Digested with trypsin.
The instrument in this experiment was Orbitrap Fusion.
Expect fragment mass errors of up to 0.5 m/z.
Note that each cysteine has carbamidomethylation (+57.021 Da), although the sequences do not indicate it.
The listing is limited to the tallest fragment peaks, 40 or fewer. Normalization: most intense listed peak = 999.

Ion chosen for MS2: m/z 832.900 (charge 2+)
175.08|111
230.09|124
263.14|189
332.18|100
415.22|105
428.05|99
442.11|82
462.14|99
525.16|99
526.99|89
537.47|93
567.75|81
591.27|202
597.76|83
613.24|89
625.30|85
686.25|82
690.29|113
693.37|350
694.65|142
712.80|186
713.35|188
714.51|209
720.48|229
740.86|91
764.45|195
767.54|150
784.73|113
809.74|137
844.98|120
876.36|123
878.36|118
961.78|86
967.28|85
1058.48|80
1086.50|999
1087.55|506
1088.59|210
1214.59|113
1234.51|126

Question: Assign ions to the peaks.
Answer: 175.08 y1 +R | 462.14 y4 +AES | 591.27 y5 +E | 690.29 y6 +V | 876.36 y7 +W | 1086.50 y9 +PL | 1214.59 y10 +Q | 263.14 b2 +FD | 332.18 b3-H2O | 1087.55 y9 iso1

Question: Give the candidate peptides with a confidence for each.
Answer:
#1 FDSTQPLWVEAESR: 0.99